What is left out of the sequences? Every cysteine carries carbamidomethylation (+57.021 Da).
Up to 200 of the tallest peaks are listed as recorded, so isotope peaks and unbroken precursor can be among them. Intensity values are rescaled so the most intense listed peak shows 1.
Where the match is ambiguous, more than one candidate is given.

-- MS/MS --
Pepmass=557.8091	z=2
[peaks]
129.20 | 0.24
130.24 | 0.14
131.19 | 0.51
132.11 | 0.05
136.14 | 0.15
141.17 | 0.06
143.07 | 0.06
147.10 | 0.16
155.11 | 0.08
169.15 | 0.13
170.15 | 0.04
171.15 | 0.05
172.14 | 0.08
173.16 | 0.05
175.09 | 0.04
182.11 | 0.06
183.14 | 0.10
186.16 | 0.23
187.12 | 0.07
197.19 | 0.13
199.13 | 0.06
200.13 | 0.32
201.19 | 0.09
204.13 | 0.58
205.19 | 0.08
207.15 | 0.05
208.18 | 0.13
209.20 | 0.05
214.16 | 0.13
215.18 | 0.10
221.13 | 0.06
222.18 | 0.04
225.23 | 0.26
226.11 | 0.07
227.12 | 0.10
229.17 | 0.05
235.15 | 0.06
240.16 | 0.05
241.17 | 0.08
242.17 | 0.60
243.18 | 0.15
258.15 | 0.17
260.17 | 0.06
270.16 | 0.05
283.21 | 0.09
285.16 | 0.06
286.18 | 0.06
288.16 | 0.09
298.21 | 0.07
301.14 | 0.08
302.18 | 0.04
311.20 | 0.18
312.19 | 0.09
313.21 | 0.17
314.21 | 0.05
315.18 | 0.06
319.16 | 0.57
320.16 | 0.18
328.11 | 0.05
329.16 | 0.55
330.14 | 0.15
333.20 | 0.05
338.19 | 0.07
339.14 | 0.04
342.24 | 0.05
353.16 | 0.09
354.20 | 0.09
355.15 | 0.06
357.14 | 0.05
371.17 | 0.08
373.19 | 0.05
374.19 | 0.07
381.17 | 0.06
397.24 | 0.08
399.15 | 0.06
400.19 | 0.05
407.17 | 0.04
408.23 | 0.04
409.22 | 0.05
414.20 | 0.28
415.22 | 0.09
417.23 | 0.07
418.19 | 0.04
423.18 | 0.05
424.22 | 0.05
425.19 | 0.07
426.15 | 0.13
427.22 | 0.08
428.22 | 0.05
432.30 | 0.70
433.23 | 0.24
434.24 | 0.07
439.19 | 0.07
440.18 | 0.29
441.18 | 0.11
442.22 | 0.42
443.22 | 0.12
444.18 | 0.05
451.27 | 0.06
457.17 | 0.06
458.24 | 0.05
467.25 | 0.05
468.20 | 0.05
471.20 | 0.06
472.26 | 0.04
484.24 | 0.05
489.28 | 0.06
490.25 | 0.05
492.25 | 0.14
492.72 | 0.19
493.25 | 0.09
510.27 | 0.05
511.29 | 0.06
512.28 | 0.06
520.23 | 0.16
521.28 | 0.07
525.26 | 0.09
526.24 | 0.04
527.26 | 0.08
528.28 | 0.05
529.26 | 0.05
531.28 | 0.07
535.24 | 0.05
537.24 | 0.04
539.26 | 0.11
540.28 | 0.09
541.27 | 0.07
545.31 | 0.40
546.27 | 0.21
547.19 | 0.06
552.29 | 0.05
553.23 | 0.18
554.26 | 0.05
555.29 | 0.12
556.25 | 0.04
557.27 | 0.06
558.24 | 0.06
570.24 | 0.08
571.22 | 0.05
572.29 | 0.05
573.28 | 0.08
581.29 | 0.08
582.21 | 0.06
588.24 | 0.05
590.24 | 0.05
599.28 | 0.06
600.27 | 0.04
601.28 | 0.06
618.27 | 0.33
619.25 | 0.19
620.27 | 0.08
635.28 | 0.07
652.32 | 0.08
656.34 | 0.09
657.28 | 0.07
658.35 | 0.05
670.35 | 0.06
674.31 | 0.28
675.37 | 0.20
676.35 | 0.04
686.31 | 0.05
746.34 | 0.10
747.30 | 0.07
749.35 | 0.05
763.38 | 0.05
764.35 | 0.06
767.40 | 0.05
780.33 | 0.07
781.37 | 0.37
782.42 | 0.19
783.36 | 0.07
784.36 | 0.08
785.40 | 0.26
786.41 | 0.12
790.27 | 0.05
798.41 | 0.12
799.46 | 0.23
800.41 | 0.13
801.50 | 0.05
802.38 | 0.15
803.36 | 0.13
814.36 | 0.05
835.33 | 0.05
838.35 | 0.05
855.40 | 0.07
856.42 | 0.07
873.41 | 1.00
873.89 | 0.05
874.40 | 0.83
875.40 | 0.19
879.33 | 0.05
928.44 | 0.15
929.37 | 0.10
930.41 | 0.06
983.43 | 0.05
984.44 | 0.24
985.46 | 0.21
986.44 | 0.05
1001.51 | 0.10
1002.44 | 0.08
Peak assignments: 147.10 y1 +K, 204.13 y2 +G, 319.16 y3 +D, 432.30 y4 +L, 545.31 y5 +I, 674.31 y6 +E, 802.38 y7 +Q, 873.41 y8 +A, 1001.51 y9 +Q, 242.17 b2 +IQ, 313.21 b3 +A, 570.24 b5 +QE, 186.16 y2-H2O, 301.14 y3-H2O, 414.20 y4-H2O, 656.34 y6-H2O, 784.36 y7-H2O, 785.40 y7-NH3, 855.40 y8-H2O, 424.22 b4-NH3, 552.29 b5-H2O, 553.23 b5-NH3, 214.16 a2, 285.16 a3, 433.23 y4 isotope, 554.26 b5-NH3 isotope, 786.41 y7-NH3 isotope, 1002.44 y9 isotope
First choice: IQAQEILDGK (prob. 0.99)
Theoretical neutral mass: 1113.6030 Da
Intensity explained: 29%
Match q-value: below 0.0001
Protein: Aspartate-semialdehyde dehydrogenase (asd, Q118P3)
Position in protein: 172-181
Protein's organism: Trichodesmium erythraeum

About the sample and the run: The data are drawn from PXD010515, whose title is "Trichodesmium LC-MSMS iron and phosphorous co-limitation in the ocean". The sample comes from Trichodesmium erythraeum IMS101. Sample details: strain: IMS101. Enzymatic digestion was performed using trypsin. The instrument in this experiment was Orbitrap Fusion. Fragment masses are of low resolution, good to about 0.5 m/z.